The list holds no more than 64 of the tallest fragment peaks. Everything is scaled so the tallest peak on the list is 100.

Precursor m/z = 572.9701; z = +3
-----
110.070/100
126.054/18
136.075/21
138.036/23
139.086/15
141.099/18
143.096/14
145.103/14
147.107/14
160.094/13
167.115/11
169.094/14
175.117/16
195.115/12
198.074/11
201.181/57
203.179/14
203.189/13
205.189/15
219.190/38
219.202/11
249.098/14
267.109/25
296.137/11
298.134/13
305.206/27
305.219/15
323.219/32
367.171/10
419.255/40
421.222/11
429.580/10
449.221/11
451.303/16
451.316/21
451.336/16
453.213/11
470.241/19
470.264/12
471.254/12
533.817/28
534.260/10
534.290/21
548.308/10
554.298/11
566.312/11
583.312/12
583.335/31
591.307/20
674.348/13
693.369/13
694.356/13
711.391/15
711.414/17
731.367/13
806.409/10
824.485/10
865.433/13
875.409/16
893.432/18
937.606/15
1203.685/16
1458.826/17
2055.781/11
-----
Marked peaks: 175.117 [y(1)]; 470.241 [y(4)]; 583.335 [y(5)]; 711.391 [y(6)]; 824.485 [y(7)]; 419.255 [b(1)]; 534.290 [b(2)]; 591.307 [b(3)]; 806.409 [b(6)]; 893.432 [b(7)]; 453.213 [y(4)-NH3]; 566.312 [y(5)-NH3]; 693.369 [y(6)-H2O]; 694.356 [y(6)-NH3]; 583.312 [y(12)-H2O^2]; 674.348 [b(4)-H2O]; 731.367 [b(5)-H2O]; 875.409 [b(7)-H2O]; 865.433 [a(7)]; 296.137 [int SHA]; 110.070 [immonium H]
Leading candidate: [iTRAQ8plex]-NDGTGGSIQISHAR [high]
Modified residues: an iTRAQ 8-plex tag on the N-terminus | Precursor error: +1.6 ppm | Explained intensity: 37% | Bonds covered: 9 of 13 | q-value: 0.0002 | Precursor neutral mass: 1715.888 Da | Order taken from the database: T4-G6, S11-A13

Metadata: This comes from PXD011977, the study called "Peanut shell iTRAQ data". Species: Arachis hypogaea. Experimental condition: run type: fraction series; material: shell; extract: high-pH reversed-phase peptide fraction; itraq channels: mixed treatment conditions. Peptides were generated by digestion with trypsin. Instrument for these spectra: TripleTOF 5600.